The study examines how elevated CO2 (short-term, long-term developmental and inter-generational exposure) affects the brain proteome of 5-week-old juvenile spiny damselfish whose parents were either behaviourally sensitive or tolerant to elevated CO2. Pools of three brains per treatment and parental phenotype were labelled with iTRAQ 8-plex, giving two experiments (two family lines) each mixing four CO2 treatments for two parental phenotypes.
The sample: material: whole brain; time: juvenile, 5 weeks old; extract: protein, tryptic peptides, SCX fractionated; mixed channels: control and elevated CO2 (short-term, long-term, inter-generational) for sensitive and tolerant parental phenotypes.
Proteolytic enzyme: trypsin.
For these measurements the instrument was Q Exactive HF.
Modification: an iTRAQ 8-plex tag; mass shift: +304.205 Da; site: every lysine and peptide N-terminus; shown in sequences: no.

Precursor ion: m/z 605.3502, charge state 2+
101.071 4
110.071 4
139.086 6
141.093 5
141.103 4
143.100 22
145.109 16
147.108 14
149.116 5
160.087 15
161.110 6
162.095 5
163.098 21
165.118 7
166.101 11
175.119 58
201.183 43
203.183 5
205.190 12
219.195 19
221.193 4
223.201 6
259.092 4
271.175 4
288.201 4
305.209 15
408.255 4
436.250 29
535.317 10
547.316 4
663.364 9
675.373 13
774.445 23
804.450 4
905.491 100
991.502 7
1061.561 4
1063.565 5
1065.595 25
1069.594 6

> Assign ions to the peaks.
175.119: y1 +R | 288.201: y2 +L | 547.316: y5 +TGT | 675.373: y6 +Q | 774.445: y7 +V | 436.250: b1 +M | 535.317: b2 +V | 271.175: y2-17 | 408.255: a1 | 101.071: immonium Q | 305.209: whole tag

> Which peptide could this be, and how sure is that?
MVQTGTLR
Probability correct: 99%

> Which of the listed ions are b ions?
b1 and b2.

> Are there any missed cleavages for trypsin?
None present.